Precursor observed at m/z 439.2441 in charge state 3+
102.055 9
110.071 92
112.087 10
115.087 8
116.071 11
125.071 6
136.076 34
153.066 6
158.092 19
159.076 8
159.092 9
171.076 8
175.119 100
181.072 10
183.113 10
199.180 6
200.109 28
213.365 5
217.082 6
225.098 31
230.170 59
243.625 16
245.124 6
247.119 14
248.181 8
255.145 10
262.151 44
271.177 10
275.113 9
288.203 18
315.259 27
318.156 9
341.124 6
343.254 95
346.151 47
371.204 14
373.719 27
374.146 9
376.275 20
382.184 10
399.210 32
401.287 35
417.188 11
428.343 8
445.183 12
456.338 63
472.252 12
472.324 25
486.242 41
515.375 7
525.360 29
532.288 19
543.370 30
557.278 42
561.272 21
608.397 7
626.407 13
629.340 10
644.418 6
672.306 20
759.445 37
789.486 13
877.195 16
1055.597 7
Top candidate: [+229.1629]-LLSTDASHSR, probability 99%
Chemical formula: C52[13C]4H95N16[15N]O19 | Calculated monoisotopic mass: 1314.7095 Da | From protein: Collagen alpha-1(XVII) chain (COL17A1, Q9UMD9) | Position in protein: 1281-1290 | Organism: Homo sapiens | Measured neutral mass: 1314.710 Da | Order not shown by the fragments: none
Ions assigned:
  110.071 immonium H
  112.087 immonium R-NH3
  158.092 y1-NH3
  159.076 int AS
  175.119 y1
  200.109 y3(2+)
  217.082 int TD
  225.098 int SH
  230.170 intact tag
  243.625 y4(2+)
  245.124 y2-NH3
  262.151 y2
  315.259 a1
  343.254 b1
  382.184 y3-NH3
  399.210 y3
  428.343 a2
  456.338 b2
  486.242 y4
  515.375 a3
  525.360 b3-H2O
  543.370 b3
  557.278 y5
  626.407 b4-H2O
  644.418 b4
  672.306 y6
  759.445 b5

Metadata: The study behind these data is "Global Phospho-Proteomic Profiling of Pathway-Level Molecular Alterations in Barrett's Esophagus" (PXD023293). The sample material stems from Homo sapiens. Sample conditions: material: esophageal biopsy; multiplexed: Barrett's esophagus, paired adjacent normal and non-Barrett's control biopsies. Digestion protease: trypsin. The instrument used was Q Exactive HF-X. The peak lists were processed by MaxQuant, which moves fragments of known charge to their 1+ m/z.